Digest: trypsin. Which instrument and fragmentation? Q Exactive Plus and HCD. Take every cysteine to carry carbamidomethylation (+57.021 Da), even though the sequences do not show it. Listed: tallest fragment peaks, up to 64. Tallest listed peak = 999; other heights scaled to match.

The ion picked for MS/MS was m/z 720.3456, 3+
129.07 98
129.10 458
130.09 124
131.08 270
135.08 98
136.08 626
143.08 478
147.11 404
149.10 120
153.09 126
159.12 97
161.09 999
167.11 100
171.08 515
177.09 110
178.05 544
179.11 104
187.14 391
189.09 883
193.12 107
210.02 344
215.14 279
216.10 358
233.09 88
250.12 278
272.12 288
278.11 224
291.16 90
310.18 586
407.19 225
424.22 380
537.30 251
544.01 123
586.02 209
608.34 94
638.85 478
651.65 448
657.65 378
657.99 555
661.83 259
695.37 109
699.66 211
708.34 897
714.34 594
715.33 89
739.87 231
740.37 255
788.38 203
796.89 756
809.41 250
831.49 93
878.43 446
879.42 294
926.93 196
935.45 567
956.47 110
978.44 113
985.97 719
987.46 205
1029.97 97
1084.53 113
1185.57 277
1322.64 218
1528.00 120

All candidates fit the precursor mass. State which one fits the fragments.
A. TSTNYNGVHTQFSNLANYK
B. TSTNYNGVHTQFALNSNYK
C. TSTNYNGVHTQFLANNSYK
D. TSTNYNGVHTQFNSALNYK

TSTNYNGVHTQFNSALNYK (D). Ion types: b and y; matched: 16 for A, 15 for B, 14 for C and 18 for D.

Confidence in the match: confident
Peak assignments:
y1-18 129.10
y1-17 130.09
Imm-Y 136.08
y1 147.11
a2 161.09
b2-18 171.08
b2 189.09
internal TN 216.10
internal NY-28 250.12
b3-18 272.12
internal NY 278.11
y2 310.18
y3-17 407.19
y3 424.22
y4 537.30
y5 608.34
y17^3 657.65
y17^3 M+1 657.99
y11^2 661.83
y6 695.37
parent-18^3 714.34
y13^2 739.87
y13^2 M+1 740.37
y14-17^2 788.38
y14^2 796.89
y7 809.41
y15^2 878.43
y16-17^2 926.93
y16^2 935.45
y8 956.47
y17^2 985.97
y9 1084.53
y10 1185.57
y11 1322.64